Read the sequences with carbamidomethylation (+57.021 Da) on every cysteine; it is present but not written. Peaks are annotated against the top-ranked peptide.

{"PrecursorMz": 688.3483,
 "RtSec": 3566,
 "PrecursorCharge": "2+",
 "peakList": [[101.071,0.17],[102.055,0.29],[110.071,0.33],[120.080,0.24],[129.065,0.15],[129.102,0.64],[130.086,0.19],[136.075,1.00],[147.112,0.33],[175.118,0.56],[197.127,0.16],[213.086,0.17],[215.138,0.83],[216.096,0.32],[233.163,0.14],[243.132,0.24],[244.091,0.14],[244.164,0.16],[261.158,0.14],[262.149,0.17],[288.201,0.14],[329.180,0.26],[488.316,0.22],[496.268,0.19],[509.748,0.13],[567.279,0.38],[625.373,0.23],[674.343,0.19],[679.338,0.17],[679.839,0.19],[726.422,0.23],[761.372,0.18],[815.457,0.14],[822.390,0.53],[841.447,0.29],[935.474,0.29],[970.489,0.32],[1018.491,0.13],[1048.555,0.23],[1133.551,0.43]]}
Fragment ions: y1 = 175.118; y2 = 288.201; y4 = 488.316; y5 = 625.373; y6 = 726.422; y7 = 841.447; y8 = 970.489; y9 = 1133.551; y9 2+ = 567.279; b2 = 243.132; a1 = 102.055; a2 = 215.138; precursor-H2O 2+ = 679.338; imm(H) = 110.071; imm(Y) = 136.075; precursor-H2O 2+ isotope = 679.839
Peptide: EIYEDTHSLLR, probability 99%
PTMs: none
Formula: C60H94N16O21
Theoretical neutral mass: 1374.6779 Da
Mass error: +3.0 ppm
Matched intensity: 52%
Backbone bonds with an ion: 8 of 10
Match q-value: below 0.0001
Protein match: Complement component C9 (c9, A0A671XHX8)
Taxon: Sparus aurata
Measured neutral mass: 1374.682 Da
Residues the ladder does not order: E1-I2, S8-L9
Another precursor seems to contribute: NTLLIGTTGTETR/2 at m/z 688.87, with b2 = 216.096; b3 = 329.180; y8 = 822.390; y9 = 935.474; y10 = 1048.555

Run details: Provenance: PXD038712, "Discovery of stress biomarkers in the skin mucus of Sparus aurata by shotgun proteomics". The sample was sourced from Sparus aurata. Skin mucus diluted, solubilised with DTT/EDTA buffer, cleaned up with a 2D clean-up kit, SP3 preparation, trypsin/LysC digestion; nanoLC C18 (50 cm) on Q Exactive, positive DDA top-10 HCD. The sample: material: skin mucus; treatment: hypoxia. The sample was digested using trypsin. Instrument used: Q Exactive.